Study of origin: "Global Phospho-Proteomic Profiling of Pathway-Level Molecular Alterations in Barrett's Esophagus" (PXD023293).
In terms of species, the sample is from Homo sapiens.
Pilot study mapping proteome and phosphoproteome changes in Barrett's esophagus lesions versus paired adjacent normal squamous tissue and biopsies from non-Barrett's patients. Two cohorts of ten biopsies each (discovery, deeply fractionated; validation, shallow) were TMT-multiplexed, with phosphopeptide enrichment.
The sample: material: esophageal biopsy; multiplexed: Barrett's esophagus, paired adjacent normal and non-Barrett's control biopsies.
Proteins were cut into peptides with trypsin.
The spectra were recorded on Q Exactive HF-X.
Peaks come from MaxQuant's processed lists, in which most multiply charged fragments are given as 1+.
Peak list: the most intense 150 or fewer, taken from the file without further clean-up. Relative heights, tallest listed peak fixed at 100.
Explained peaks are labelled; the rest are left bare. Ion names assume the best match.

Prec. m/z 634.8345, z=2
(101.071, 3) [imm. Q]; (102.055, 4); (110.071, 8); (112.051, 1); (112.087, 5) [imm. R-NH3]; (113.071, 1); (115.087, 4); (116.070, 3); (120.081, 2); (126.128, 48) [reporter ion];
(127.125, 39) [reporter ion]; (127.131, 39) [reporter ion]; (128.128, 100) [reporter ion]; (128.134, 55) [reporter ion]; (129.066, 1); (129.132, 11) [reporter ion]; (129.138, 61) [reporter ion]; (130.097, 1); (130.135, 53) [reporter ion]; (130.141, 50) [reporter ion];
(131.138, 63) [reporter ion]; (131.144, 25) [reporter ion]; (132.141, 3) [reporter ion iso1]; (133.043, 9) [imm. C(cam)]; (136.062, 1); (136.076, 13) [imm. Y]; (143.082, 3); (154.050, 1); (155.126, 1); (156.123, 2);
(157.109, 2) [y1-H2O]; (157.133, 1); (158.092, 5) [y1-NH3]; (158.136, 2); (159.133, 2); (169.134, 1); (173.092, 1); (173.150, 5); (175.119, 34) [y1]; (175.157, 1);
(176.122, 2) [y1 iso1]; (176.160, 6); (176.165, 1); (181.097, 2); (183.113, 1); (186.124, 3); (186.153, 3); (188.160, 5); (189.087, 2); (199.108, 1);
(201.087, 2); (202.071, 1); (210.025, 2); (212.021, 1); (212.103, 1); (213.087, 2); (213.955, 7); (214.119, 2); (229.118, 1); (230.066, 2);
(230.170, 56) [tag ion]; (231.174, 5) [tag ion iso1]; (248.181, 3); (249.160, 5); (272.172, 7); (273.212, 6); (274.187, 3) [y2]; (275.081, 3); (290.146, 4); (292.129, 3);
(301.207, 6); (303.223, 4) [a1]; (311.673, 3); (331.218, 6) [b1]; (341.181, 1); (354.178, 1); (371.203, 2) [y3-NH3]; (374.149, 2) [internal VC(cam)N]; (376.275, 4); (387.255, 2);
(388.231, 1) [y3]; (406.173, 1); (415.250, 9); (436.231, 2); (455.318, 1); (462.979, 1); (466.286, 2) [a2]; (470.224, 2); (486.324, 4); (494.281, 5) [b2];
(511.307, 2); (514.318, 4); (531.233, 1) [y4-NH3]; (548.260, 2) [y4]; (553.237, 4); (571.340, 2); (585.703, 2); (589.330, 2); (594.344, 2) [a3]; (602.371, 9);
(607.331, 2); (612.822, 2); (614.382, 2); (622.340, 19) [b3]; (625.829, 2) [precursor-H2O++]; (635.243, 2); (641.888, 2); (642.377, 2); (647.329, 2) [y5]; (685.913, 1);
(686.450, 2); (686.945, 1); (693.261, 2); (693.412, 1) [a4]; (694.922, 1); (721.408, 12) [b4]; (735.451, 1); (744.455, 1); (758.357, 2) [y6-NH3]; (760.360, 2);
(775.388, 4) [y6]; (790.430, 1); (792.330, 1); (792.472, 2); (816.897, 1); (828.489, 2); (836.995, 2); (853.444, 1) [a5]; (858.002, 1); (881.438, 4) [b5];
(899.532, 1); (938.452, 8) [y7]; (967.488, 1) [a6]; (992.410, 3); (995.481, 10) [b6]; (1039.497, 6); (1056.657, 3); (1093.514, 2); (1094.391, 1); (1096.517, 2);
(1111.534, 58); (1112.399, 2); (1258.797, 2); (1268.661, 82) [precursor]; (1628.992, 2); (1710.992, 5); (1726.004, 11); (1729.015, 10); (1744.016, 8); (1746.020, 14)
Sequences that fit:
1) (tmt)-TYQVC(cam)NVR (prob. 99%)
Modifications: a TMT 6/10/11-plex tag on the N-terminus and carbamidomethylation on C5; Elemental formula: C51[13C]4H90N15[15N]O16S; Monoisotopic mass: 1267.6546 Da; Precursor mass error: -0.1 ppm; Share of listed intensity explained: 71%; Taxon: Homo sapiens; Observed mass: 1267.654 Da; Order not fixed by the main ion series: none